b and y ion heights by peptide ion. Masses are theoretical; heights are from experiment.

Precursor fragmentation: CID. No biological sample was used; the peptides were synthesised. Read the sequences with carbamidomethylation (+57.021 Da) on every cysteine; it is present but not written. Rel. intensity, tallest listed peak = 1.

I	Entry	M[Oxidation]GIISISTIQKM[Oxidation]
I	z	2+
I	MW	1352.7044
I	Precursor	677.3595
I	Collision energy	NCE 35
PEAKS
- 1036.571	1.000 (y9)
- 923.487	0.876 (y8)
- 723.371	0.684 (y6)
- 318.148	0.662 (b3)
- 636.339	0.248 (y5)
- 836.455	0.235 (y7)
- 431.232	0.225 (b4)
- 422.207	0.210 (y3)
- 294.148	0.204 (y2)
- 1188.666	0.187 (b11)
- 631.348	0.184 (b6)
- 1060.571	0.182 (b10)
- 535.291	0.110 (y4)
- 518.264	0.103 (b5)
- 932.512	0.089 (b9)
- 205.064	0.065 (b2)
- 718.380	0.049 (b7)
- 819.428	0.030 (b8)
- 575.331	0.027 (y10++)
- 1149.655	0.018 (y10)
- 594.836	0.015 (b11++)
- 1206.676	0.011 (y11)
- 462.247	0.003 (y8++)
- 362.189	0.001 (y6++)

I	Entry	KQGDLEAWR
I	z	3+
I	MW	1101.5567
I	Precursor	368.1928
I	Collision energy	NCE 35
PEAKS
- 336.172	1.000 (b6++)
- 432.235	0.884 (y3)
- 361.198	0.302 (y2)
- 216.621	0.260 (y3++)
- 542.293	0.254 (b5)
- 429.209	0.238 (b4)
- 271.650	0.145 (b5++)
- 671.336	0.133 (b6)
- 561.278	0.117 (y4)
- 487.738	0.107 (y8++)
- 281.143	0.098 (y4++)
- 175.119	0.076 (y1)
- 464.730	0.073 (b8++)
- 129.084	0.071 (b2++)
- 337.685	0.048 (y5++)
- 215.108	0.029 (b4++)
- 314.182	0.021 (b3)
- 181.103	0.014 (y2++)
- 423.709	0.013 (y7++)
- 395.198	0.010 (y6++)
- 742.373	0.007 (b7)
- 371.690	0.002 (b7++)
- 674.362	0.001 (y5)
- 789.389	0.001 (y6)
- 846.410	0.001 (y7)

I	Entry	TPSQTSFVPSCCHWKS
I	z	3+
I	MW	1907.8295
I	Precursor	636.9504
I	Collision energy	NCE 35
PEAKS
- 531.218	1.000 (y8++)
- 1061.429	0.759 (y8)
- 855.872	0.710 (y14++)
- 748.326	0.535 (y12++)
- 848.415	0.449 (b8)
- 749.346	0.375 (b7)
- 580.752	0.183 (y9++)
- 838.353	0.176 (b14++)
- 745.314	0.172 (b13++)
- 420.224	0.143 (y3)
- 602.278	0.137 (b6)
- 812.356	0.130 (y13++)
- 414.198	0.115 (b4)
- 902.401	0.106 (b15++)
- 964.376	0.092 (y7)
- 877.344	0.090 (y6)
- 904.398	0.082 (y15++)
- 515.246	0.071 (b5)
- 199.108	0.066 (b2)
- 557.283	0.063 (y4)
- 717.314	0.060 (y5)
- 482.692	0.053 (y7++)
- 654.287	0.038 (y10++)
- 234.145	0.037 (y2)
- 439.176	0.033 (y6++)
- 279.145	0.026 (y4++)
- 1160.498	0.025 (y9)
- 359.160	0.017 (y5++)
- 286.140	0.014 (b3)
- 1032.500	0.010 (b10)
- 945.468	0.007 (b9)
- 1307.566	0.005 (y10)
- 1192.530	0.004 (b11)
- 1495.646	0.003 (y12)
- 1352.561	0.003 (b12)
- 210.616	0.001 (y3++)

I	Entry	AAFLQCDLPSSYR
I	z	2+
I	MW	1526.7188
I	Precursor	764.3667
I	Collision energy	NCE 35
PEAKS
- 609.299	1.000 (y5)
- 919.434	0.453 (b8)
- 997.441	0.427 (y8)
- 1125.499	0.272 (y9)
- 693.330	0.232 (y11++)
- 837.410	0.154 (y7)
- 722.383	0.130 (y6)
- 619.795	0.111 (y10++)
- 290.150	0.080 (b3)
- 806.350	0.073 (b7)
- 531.293	0.072 (b5)
- 403.234	0.064 (b4)
- 691.323	0.063 (b6)
- 1238.583	0.049 (y10)
- 512.246	0.044 (y4)
- 563.253	0.037 (y9++)
- 425.214	0.036 (y3)
- 338.182	0.031 (y2)
- 1353.614	0.031 (b12)
- 1103.519	0.027 (b10)
- 1190.551	0.025 (b11)
- 1016.487	0.021 (b9)
- 728.848	0.010 (y12++)
- 1385.652	0.006 (y11)
- 499.224	0.005 (y8++)
- 361.695	0.001 (y6++)
- 419.209	0.001 (y7++)
- 1456.689	0.001 (y12)

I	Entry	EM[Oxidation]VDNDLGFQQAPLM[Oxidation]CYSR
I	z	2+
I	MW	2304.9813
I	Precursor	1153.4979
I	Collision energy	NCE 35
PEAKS
- 942.417	1.000 (y7)
- 1013.454	0.361 (y8)
- 1473.661	0.295 (y12)
- 1364.579	0.238 (b12)
- 1269.571	0.169 (y10)
- 1141.513	0.110 (y9)
- 1293.542	0.091 (b11)
- 1586.745	0.090 (y13)
- 585.245	0.084 (y4)
- 1015.459	0.061 (y17++)
- 1037.424	0.058 (b9)
- 1416.640	0.058 (y11)
- 732.280	0.050 (y5)
- 833.335	0.036 (b7)
- 1088.977	0.029 (y18++)
- 1721.751	0.028 (b15)
- 1815.815	0.026 (y15)
- 1701.772	0.024 (y14)
- 1165.483	0.024 (b10)
- 425.214	0.019 (y3)
- 845.364	0.016 (y6)
- 890.356	0.016 (b8)
- 1574.716	0.015 (b14)
- 720.250	0.015 (b6)
- 1930.842	0.012 (y16)
- 965.925	0.011 (y16++)
- 605.224	0.008 (b5)
- 376.154	0.006 (b3)
- 737.334	0.004 (y12++)
- 571.260	0.004 (y9++)
- 491.181	0.003 (b4)
- 635.289	0.002 (y10++)
- 1461.631	0.002 (b13)